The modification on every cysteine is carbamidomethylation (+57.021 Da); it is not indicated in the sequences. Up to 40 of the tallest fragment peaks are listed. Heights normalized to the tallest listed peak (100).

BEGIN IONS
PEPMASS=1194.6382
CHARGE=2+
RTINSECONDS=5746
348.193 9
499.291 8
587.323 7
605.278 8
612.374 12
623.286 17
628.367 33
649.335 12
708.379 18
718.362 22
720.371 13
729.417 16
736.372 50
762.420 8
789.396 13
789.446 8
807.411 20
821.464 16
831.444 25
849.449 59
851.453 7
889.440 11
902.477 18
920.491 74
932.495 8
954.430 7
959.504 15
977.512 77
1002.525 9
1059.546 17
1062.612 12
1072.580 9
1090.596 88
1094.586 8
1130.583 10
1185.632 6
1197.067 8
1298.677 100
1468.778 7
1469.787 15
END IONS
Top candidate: SLFMSGLLAGIPAAGLCTPADVVK, probability 0.99
Modifications: only the fixed ones
Share of listed intensity explained: 82%
Cleavages seen: 14 of 23
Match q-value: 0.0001
Order not shown by the fragments: S1-L2, M4-G6, P12-A13, P19-K24
Fragment assignments: {"628.367": "y6", "729.417": "y7", "889.440": "y8", "1002.525": "y9", "1059.546": "y10", "1130.583": "y11", "1298.677": "y13", "1468.778": "y15", "1094.586": "y22^2", "348.193": "b3", "623.286": "b6", "736.372": "b7", "849.449": "b8", "920.491": "b9", "977.512": "b10", "1090.596": "b11", "605.278": "b6-H2O", "718.362": "b7-H2O", "831.444": "b8-H2O", "902.477": "b9-H2O", "959.504": "b10-H2O", "1072.580": "b11-H2O", "708.379": "a7", "821.464": "a8", "1185.632": "parent-H2O^2"}

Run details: This one is from Adineta vaga. The proteins had been digested by trypsin. Instrument for these spectra: timsTOF Pro.